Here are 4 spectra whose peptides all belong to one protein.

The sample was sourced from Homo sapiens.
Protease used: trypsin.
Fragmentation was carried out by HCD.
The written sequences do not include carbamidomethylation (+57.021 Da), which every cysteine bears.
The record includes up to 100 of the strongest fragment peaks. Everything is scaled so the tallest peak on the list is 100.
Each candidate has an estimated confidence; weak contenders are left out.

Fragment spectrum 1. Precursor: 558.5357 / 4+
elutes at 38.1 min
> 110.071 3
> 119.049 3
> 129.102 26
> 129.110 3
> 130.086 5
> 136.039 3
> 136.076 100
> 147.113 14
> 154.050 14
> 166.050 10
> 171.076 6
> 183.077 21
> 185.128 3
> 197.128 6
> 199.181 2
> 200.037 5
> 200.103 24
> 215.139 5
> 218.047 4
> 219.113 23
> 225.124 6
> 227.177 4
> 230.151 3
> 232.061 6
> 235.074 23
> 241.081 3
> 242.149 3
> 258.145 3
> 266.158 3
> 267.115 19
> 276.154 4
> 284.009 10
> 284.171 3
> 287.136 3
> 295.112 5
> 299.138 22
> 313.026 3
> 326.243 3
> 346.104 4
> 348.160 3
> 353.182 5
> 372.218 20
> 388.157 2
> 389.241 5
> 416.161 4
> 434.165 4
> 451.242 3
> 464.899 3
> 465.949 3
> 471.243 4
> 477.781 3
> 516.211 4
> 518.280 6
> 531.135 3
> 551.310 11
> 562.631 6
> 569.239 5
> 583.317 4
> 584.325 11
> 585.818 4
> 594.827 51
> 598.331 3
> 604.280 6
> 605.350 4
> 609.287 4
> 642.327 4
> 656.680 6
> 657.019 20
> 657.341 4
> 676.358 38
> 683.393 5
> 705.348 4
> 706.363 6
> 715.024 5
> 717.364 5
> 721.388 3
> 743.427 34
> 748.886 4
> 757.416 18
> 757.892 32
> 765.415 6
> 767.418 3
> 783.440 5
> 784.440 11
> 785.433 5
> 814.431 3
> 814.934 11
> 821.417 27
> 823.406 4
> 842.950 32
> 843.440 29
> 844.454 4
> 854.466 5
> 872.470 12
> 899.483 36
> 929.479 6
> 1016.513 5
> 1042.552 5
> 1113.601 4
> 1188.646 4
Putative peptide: AQSM(+15.99)LGLYYSTKEPKELEK, almost certain, 99%
Marked peaks:
y1-18: 129.102
y1-17: 130.086
imm(Y): 136.076
y1: 147.113
b2-17: 183.077
b2: 200.103
internal-TK: 230.151
internal-SM(+15.99): 235.074
y2-18: 258.145
y2: 276.154
b3: 287.136
internal-SM(+15.99)L: 348.160
y6(2+): 372.218
y3: 389.241
b4-18: 416.161
b4: 434.165
y11(3+): 451.242
y4: 518.280
y9(2+): 551.310
y10-18(2+): 585.818
y10(2+): 594.827
b6: 604.280
y11(2+): 676.358
b7: 717.364
y6: 743.427
y12-18(2+): 748.886
y12(2+): 757.892
y13(2+): 814.431
y14(2+): 842.950
y7-18: 854.466
y7: 872.470
y15(2+): 899.483
y17(2+): 1016.513
y10: 1188.646

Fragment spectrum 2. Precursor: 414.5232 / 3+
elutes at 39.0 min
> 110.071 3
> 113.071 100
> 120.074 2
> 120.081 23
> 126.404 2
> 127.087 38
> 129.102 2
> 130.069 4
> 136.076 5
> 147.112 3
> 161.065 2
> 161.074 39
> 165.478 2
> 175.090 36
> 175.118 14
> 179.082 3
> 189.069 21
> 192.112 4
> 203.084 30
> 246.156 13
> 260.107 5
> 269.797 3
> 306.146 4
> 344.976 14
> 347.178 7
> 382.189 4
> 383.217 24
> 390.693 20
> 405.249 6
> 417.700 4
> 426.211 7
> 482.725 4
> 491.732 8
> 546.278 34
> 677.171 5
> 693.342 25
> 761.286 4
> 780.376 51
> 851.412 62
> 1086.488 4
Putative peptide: GMAMASFYHAR, almost certain, 99%
Marked peaks:
imm(H): 110.071
imm(F): 120.081
imm(Y): 136.076
a2: 161.074
internal-MA-28: 175.090
y1: 175.118
b2: 189.069
y3(2+): 192.112
internal-MA: 203.084
y2: 246.156
b3: 260.107
internal-ASF: 306.146
y5(2+): 347.178
y3: 383.217
y6(2+): 390.693
y7-17(2+): 417.700
y7(2+): 426.211
y8-18(2+): 482.725
y8(2+): 491.732
y4: 546.278
y5: 693.342
y6: 780.376
y7: 851.412

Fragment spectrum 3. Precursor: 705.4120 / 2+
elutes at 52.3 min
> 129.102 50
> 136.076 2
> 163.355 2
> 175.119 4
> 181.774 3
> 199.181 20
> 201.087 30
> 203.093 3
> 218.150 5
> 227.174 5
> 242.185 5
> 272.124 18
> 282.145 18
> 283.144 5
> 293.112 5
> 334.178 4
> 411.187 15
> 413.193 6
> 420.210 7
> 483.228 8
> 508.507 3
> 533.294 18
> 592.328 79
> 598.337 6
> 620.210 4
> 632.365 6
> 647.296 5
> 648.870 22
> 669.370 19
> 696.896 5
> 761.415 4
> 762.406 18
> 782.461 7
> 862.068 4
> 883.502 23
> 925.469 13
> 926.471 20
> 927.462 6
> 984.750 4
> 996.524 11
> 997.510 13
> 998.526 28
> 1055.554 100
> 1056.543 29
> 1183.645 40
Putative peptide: ILKGDTLAYFLR, almost certain, 99%
Marked peaks:
imm(Y): 136.076
y1: 175.119
a2: 199.181
b2: 227.174
internal-LK: 242.185
y10(2+): 592.328
y4: 598.337
y11(2+): 648.870
y5: 669.370
prec-17(2+): 696.896
y6: 782.461
y7: 883.502
y8: 998.526
y9: 1055.554
y10: 1183.645

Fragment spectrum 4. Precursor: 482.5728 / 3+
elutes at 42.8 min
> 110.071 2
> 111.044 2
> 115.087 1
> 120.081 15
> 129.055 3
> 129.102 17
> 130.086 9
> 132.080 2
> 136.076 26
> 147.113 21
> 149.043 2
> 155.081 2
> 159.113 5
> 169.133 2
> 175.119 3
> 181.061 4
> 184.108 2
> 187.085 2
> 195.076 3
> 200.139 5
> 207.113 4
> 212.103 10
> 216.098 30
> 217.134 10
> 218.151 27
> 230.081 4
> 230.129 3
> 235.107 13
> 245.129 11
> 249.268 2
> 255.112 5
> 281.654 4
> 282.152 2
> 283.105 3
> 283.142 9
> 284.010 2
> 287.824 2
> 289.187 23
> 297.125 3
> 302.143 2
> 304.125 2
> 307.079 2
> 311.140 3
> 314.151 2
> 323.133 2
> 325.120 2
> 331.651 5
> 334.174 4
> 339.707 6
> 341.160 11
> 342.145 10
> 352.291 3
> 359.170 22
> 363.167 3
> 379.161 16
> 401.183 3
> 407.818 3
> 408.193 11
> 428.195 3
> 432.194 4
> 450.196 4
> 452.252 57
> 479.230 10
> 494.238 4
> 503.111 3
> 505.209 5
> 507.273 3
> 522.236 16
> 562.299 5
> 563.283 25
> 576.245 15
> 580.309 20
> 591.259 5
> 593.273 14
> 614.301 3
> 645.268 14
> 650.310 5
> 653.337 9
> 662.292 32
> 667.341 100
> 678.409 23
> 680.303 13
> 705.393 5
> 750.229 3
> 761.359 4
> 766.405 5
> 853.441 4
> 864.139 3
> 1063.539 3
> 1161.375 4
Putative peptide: NPFYASVSQYAAK, almost certain, 99%
Marked peaks:
imm(F): 120.081
y1-18: 129.102
y1-17: 130.086
imm(Y): 136.076
y1: 147.113
a2: 184.108
b2-17: 195.076
y2-18: 200.139
internal-YA-28: 207.113
b2: 212.103
internal-SQ: 216.098
internal-PF-28: 217.134
y2: 218.151
internal-YA: 235.107
internal-PF: 245.129
internal-FY-28: 283.142
y3: 289.187
internal-FY: 311.140
y6(2+): 334.174
b3-18: 341.160
b3-17: 342.145
b3: 359.170
internal-QYA: 363.167
internal-SQY: 379.161
internal-PFY: 408.193
internal-SQYA: 450.196
y4: 452.252
internal-PFYA: 479.230
a4: 494.238
b4-17: 505.209
b4: 522.236
y5-17: 563.283
b5-17: 576.245
y5: 580.309
b5: 593.273
y6-17: 650.310
b6-18: 662.292
y6: 667.341
b6: 680.303
b7-18: 761.359
y7: 766.405
y8: 853.441

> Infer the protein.
LRP2-binding protein (LRP2BP, Q9P2M1).

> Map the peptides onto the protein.
NPFYASVSQYAAK (11-23), ILKGDTLAYFLR (54-65), AQSMLGLYYSTKEPKELEK (175-193), GMAMASFYHAR (295-305).

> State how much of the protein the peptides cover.
55 out of 347 residues (16%).